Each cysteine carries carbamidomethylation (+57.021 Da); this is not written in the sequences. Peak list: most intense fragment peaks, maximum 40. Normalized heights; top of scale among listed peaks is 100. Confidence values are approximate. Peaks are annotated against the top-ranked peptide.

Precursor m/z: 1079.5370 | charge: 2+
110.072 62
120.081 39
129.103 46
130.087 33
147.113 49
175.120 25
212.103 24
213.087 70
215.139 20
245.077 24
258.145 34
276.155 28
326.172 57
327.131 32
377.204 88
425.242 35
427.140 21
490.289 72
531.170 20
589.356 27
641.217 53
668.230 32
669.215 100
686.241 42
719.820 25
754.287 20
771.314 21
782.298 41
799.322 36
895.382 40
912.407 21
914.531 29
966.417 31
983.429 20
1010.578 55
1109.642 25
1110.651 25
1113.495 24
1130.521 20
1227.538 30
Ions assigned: y1 +K at 147.11; y2 +E at 276.16; y3 +T at 377.20; y4 +I at 490.29; y5 +V at 589.36; y8 +PDL at 914.53; b5 at 686.24; b6 +I at 799.32; b7 +L at 912.41; b9 +AF at 1130.52; y1-H2O at 129.10; y1-NH3 at 130.09; y2-H2O at 258.15; b4-H2O at 531.17; b5-H2O at 668.23; b5-NH3 at 669.22; b6-NH3 at 782.30; b7-NH3 at 895.38; b8-NH3 at 966.42; b9-NH3 at 1113.50; b10-NH3 at 1227.54; b12-H2O++ at 719.82; internal-NP at 212.10; internal-PD at 213.09; internal-IT at 215.14; internal-PDL at 326.17; internal-NPD at 327.13; internal-PDLV at 425.24; internal-CEH at 427.14; imm(H) at 110.07; imm(F) at 120.08
Best hit: QMCEHILAFNPDLVITEK, high
Modified residues: only the fixed ones
Molecular formula: C95H152N24O29S2
Calculated monoisotopic mass: 2157.0598 Da
Precursor error: -0.2 ppm
Intensity explained: 82%
Cleavages seen: 10 of 17
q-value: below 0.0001
Protein: T-complex protein 1 subunit gamma (NCU01843, F5HG81)
Protein's organism: Neurospora crassa

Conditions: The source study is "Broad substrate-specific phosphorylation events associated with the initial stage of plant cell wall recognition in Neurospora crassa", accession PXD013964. The sample was obtained from Neurospora crassa. Sample conditions: strain: FGSC 2489; genotype: wild type; medium: Vogel's salts, pre-grown on 2% sucrose; treatment: D-xylose; dose: 2 mM; time: 2 minute. Protein digestion was performed with trypsin. The peptides were measured on Q Exactive.